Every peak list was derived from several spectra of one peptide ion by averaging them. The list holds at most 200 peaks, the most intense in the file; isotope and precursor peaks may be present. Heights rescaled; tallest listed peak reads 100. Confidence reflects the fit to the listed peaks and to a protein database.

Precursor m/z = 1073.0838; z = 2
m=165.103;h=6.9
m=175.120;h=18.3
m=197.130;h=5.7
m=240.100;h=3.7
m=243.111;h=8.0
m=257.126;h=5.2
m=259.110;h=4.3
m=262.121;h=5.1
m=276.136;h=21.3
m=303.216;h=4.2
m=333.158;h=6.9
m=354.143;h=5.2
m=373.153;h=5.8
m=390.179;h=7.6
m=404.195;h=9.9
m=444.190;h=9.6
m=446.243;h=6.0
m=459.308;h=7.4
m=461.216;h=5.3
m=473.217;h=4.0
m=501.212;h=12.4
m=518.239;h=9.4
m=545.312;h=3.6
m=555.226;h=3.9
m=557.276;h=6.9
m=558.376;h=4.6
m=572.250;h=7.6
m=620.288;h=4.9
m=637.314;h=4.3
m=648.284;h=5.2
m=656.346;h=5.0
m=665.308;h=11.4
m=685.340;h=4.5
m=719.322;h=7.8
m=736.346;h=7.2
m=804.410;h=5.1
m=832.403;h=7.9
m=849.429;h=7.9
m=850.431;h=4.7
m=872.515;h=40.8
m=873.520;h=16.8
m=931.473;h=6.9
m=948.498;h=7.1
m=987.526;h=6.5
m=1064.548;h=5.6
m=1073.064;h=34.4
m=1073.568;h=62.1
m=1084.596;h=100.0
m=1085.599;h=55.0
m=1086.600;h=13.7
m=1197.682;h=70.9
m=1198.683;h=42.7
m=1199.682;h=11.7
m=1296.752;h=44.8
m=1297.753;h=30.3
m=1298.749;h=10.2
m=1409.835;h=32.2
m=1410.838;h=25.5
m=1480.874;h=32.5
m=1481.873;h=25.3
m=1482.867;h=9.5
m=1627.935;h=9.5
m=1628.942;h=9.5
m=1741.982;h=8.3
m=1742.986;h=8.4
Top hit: FQQNFALVLPDWQVGVKR
Certainty: 99%
Alternatives: none
Monoisotopic mass: 2144.1531 Da | Bond coverage: 13 of 17 | Protein match: dTDP-4-dehydrorhamnose reductase (rfbD, P37760) | Organism: Escherichia coli
Peak annotations: y1 = 175.120; y2 = 303.216; y4 = 459.308; y5 = 558.376; y7 = 872.515; y9 = 1084.596; y10 = 1197.682; y11 = 1296.752; y12 = 1409.835; y13 = 1480.874; y14 = 1627.935; y15 = 1741.982; b2 = 276.136; b3 = 404.195; b4 = 518.239; b5 = 665.308; b6 = 736.346; b7 = 849.429; b8 = 948.498; b2-NH3 = 259.110; b4-NH3 = 501.212; b5-NH3 = 648.284; b6-NH3 = 719.322; b7-NH3 = 832.403; b8-NH3 = 931.473; a5 = 637.314; QN internal = 243.111; QQ internal = 257.126; NF internal = 262.121; NFA internal = 333.158; QNF internal = 390.179; NFAL internal = 446.243; QNFA internal = 461.216; b7 isotope = 850.431; y7 isotope = 873.520; y9 isotope = 1085.599; y9 2nd isotope = 1086.600; y10 isotope = 1198.683; y10 2nd isotope = 1199.682; y11 isotope = 1297.753; y11 2nd isotope = 1298.749; y12 isotope = 1410.838; y13 isotope = 1481.873; y13 2nd isotope = 1482.867; y14 isotope = 1628.942; y15 isotope = 1742.986

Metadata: The sample material stems from Escherichia coli. Fragmentation: HCD.